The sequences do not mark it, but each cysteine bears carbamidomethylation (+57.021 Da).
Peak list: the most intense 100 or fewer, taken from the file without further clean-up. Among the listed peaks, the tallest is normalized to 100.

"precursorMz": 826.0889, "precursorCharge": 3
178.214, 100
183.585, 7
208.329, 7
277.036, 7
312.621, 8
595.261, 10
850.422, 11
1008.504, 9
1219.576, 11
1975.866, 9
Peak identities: 595.261 y_4 | 850.422 y_7 | 1008.504 y_9
Plausible peptides:
* DNLAK[GG]LPTGTTLESAGVVCPYR - weak, 60%

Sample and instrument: The sample material stems from Homo sapiens. Conditions of this sample: strain: HEK293T; material: cells; genotype: mysterin RING finger and ATPase mutant (H4014N/K2426A/K2775A) overexpression; extract: K-ε-GG ubiquitin remnant peptide enrichment. Protease used: trypsin. Instrument = Orbitrap Fusion Lumos; fragmentation = HCD.